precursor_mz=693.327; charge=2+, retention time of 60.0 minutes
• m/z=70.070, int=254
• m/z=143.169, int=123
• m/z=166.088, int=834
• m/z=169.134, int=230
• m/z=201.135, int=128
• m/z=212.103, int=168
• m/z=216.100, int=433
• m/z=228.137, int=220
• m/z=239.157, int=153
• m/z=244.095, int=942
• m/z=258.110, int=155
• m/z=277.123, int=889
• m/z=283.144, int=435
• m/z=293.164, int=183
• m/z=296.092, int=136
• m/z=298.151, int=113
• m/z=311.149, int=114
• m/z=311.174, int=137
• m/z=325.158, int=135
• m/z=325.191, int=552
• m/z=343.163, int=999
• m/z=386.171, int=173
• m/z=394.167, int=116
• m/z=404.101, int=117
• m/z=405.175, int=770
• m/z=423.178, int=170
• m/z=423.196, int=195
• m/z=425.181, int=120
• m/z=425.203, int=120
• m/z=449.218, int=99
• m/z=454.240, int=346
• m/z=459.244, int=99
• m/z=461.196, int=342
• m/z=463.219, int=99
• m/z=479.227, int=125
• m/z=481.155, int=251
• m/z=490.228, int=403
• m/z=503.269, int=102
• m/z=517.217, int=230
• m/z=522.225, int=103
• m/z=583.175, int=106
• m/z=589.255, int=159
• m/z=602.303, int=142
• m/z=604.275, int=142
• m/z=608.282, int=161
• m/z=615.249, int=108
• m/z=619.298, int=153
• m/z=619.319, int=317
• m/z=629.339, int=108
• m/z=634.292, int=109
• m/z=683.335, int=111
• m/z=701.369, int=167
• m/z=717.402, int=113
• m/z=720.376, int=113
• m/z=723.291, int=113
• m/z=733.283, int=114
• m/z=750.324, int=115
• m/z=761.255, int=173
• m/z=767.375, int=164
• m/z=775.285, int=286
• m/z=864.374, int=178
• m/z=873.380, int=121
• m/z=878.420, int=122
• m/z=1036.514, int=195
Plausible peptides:
- NEVFYNPVQEF	confident
Modified residues: none
Molecular formula: C65H88N14O20
Explained intensity: 51%
Cleavages seen: 7 of 10
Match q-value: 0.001
From protein: tRNA (guanine(26)-N(2))-dimethyltransferase (TRMT1, Q9NXH9)
Taxon: Homo sapiens
Stretches of unproven order: N1-E2, Y5-N6, Q9-E10
Ion assignments: {"y(1)": 166.088, "int(NP)": 212.103, "a(2)": 216.100, "int(VQ)": 228.137, "b(2)": 244.095, "int(QE)": 258.110, "y(2)-H2O": 277.123, "int(NPV)": 311.174, "b(3)-H2O": 325.158, "int(PVQ)": 325.191, "b(3)": 343.163, "y(3)-H2O": 405.175, "y(3)": 423.196, "b(4)": 490.228, "y(5)": 619.319, "b(6)-NH3": 750.324, "b(7)": 864.374, "y(7)-H2O": 878.420}

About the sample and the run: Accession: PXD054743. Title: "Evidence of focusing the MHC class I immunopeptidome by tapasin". Origin (species): Homo sapiens. Experimental condition: strain: LCL 721.220; material: B-lymphoblast cell line; genotype: HLA-B*44:05 with tapasin; extract: MHC class I immunoaffinity purified peptides, acid eluted; fraction: 6. No protease was used to prepare these peptides. The mass spectrometer used for acquisition was TripleTOF 5600.